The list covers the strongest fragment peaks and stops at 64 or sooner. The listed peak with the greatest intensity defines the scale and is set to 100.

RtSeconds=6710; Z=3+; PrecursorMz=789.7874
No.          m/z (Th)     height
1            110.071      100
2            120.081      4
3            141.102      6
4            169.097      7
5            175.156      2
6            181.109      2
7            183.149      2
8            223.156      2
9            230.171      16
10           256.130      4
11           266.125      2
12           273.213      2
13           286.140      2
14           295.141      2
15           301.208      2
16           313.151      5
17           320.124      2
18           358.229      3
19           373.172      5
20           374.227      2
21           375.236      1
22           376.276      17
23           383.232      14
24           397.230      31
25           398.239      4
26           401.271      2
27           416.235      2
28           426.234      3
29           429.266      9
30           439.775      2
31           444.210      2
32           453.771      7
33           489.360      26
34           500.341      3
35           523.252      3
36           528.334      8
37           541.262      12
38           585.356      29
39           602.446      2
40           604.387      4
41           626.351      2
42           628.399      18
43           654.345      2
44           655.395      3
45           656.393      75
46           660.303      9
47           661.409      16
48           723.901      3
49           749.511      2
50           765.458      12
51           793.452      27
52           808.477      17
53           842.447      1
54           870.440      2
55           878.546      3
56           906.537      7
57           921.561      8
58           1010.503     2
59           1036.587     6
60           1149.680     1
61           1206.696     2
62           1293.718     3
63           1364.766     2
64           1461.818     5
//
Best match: (tmt)-AGAVGAHLPASGLDIFGDLK(tmt) [0.99]
Modified residues: a TMT 6/10/11-plex tag on the N-terminus and a TMT 6/10/11-plex tag on K20
Precursor mass error: +1.7 ppm
Intensity explained: 89%
Bonds covered: 19 of 19
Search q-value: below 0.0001
Observed mass: 2366.340 Da
Residues whose order the peaks leave open: none
Ions assigned: 110.071 [imm H], 656.393 [b6], 397.230 [b7 2+], 585.356 [b5], 793.452 [b7], 489.360 [y2], 628.399 [a6], 808.477 [y5], 376.276 [y1], 230.171 [tag ion], 661.409 [y4], 765.458 [a7], 541.262 [internal-PASGLD], 429.266 [b3], 528.334 [b4], 921.561 [y6], 906.537 [b8], 169.097 [internal-PA], 453.771 [b8 2+], 1036.587 [y7], 141.102 [internal-PA-CO], 1461.818 [y12], 313.151 [internal-PASG], 373.172 [internal-SGLD], 604.387 [y3], 256.130 [internal-PAS], 120.081 [imm F], 500.341 [a4], 723.901 [b14 2+], 1293.718 [y10], 878.546 [a8], 426.234 [internal-PASGL], 358.229 [b2], 401.271 [a3], 1206.696 [y9], 301.208 [b1], 320.124 [internal-FGD], 286.140 [internal-GLD], 1364.766 [y11], 266.125 [internal-GAH], 273.213 [a1], 1149.680 [y8]
Likely interfering peptide: (tmt)-ADEDPIM(ox)GFHQMFLLK(tmt)/3 at m/z 789.42, with 416.235 [b2], 602.446 [y3], 660.303 [b4], 749.511 [y4], 870.440 [b6]

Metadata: Derived from Homo sapiens. Sample details: strain: HUDEP2; material: cells; mixed conditions: wild type and HBB knockout. The digest was prepared with trypsin. Instrument: LTQ Orbitrap (fragmentation by HCD).